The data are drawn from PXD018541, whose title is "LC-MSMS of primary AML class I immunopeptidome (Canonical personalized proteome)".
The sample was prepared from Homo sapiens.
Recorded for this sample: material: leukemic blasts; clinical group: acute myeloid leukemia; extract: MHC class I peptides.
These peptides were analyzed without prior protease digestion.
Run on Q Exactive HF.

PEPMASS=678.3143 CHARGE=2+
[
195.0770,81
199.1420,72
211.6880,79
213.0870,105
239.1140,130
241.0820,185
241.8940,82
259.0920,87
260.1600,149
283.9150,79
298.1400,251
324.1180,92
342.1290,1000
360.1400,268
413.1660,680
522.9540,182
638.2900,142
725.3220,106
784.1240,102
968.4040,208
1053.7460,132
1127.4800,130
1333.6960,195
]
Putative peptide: THQEAASENQQL
Confidence: high
Modifications: none
Monoisotopic mass: 1354.6113 Da
Error: +2.0 ppm
Share of listed intensity explained: 16%
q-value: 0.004
Protein: Ras-related protein Rab-44 (RAB44, Q7Z6P3)
Taxon: Homo sapiens
Stretches of unproven order: T1-H2, Q3-A6, E8-N9, Q11-L12
Peak annotations:
239.1140  b2
260.1600  y2
638.2900  b6
725.3220  b7
968.4040  b9